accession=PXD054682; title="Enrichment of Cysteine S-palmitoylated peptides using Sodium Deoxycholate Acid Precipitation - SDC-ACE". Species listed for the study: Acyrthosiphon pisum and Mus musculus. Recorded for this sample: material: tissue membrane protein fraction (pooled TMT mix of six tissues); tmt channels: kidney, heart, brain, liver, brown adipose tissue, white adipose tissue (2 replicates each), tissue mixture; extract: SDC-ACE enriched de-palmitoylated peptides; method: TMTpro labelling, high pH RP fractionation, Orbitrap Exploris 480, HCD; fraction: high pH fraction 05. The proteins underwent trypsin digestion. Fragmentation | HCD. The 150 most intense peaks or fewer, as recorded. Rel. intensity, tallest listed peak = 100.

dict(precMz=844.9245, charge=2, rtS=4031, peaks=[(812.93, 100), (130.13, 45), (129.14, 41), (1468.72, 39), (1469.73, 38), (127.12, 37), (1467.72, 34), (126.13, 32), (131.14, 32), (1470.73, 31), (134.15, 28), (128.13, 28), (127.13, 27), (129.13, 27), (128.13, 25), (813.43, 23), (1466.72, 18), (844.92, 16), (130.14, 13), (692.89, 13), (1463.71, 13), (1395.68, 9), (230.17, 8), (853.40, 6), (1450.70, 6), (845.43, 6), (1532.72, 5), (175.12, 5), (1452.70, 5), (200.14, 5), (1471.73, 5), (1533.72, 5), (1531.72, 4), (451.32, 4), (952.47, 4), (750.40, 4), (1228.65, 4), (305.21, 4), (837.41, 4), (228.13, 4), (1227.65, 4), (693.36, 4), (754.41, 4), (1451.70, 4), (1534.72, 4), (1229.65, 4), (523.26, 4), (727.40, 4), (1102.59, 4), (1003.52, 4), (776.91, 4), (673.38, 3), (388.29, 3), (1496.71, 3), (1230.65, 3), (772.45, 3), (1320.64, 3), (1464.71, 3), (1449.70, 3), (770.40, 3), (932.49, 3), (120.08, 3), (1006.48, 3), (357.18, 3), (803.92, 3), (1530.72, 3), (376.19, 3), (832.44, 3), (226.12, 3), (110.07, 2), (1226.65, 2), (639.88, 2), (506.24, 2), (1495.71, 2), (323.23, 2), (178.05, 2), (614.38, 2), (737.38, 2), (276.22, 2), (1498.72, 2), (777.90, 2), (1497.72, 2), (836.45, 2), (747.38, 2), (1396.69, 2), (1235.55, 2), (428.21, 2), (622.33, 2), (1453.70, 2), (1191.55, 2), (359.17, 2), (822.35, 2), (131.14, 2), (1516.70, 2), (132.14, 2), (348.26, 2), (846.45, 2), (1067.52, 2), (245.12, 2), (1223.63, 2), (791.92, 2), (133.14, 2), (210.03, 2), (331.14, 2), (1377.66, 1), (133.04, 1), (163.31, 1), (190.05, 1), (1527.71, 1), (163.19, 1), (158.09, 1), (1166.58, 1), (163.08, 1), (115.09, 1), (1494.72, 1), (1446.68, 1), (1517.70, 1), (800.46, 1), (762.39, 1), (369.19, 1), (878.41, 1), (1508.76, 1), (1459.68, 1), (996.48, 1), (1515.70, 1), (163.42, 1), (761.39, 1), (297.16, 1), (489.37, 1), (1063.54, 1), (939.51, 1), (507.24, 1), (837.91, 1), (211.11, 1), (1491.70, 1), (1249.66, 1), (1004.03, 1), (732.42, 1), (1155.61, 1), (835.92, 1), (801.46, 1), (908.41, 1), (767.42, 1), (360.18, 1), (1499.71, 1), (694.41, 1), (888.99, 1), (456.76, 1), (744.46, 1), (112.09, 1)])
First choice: [+42.0106]-M[+15.9949]DK[+304.2071]VC[+57.0215]AVFGGSR (confidence 90%)
Elemental formula: C65[13C]7H118N18[15N]2O22S2; Monoisotopic mass: 1687.8347 Da; Precursor error: -0.1 ppm; Explained intensity: 60%; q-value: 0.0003; Source protein: 3-oxoacyl-[acyl-carrier-protein] reductase (Cbr4, Q91VT4); Organism: Mus musculus; Measured neutral mass: 1687.834 Da
Peak labels: precursor-CH4SO^2+ 812.93; reporter 130.13; reporter 129.14; reporter 127.12; reporter 126.13; reporter 131.14; reporter 134.15; reporter 128.13; reporter 127.13; reporter 129.13; reporter 128.13; precursor-CH4SO^2+ isotope 813.43; precursor^2+ 844.92; reporter 130.14; y10^2+ 692.89; y8 853.40; precursor^2+ isotope 845.43; y1 175.12; y9 952.47; y11^2+ 750.40; cleaved tag 305.21; y7 693.36; y5 523.26; b7-CH4SO 1102.59; b6-CH4SO 1003.52; b3-CH4SO 673.38; b11-H2O 1496.71; b4-CH4SO 772.45; b5-CH4SO 932.49; immonium F 120.08; y4 376.19; y5-NH3 506.24; b3 737.38; b11-H2O 2nd isotope 1498.72; b11-H2O isotope 1497.72; b4 836.45; y6 622.33; y4-NH3 359.17; reporter 131.14; reporter 132.14; b6 1067.52; y2-NH3 245.12; reporter 133.14; immonium C(cam) 133.04; b1 190.05; y1-NH3 158.09; b7 1166.58; b5 996.48; y5-NH3 isotope 507.24; b8-CH4SO 1249.66; precursor-H2O^2+ 835.92; immonium R-NH3 112.09